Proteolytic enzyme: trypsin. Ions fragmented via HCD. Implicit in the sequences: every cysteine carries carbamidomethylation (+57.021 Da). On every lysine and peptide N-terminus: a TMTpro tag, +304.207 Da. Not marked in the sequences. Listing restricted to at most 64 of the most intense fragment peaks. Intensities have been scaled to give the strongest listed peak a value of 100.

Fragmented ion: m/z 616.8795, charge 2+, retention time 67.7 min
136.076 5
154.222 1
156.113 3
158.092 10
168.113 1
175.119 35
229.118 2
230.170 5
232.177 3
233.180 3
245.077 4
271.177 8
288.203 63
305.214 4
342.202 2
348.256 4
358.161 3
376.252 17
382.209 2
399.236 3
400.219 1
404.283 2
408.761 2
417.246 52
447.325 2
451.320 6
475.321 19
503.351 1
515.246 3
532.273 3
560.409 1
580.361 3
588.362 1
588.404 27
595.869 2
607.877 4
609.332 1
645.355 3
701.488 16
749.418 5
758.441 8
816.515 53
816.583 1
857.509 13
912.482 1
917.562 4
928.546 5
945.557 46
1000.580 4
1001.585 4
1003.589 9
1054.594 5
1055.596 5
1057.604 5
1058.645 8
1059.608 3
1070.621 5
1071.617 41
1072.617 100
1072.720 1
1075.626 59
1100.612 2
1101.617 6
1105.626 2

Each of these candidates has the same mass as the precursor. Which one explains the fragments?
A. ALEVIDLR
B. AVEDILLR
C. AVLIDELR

Answer: C (AVLIDELR). Matches among the b and y ions: 6 for A, 8 for B and 14 for C.

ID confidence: very strong
What each peak is:
y1 175.119
y2 288.203
y3 417.246
y4 532.273
y5 645.355
y6 758.441
y7 857.509
b1 376.252
b2 475.321
b3 588.404
b4 701.488
b5 816.515
b6 945.557
b7 1058.645
y1-NH3 158.092
y2-NH3 271.177
y3-H2O 399.236
y3-NH3 400.219
y4-NH3 515.246
a1 348.256
a2 447.325
a3 560.409
a6 917.562
precursor-H2O++ 607.877
ID internal 229.118
DE internal 245.077
LID internal 342.202
IDE internal 358.161
intact tag 305.214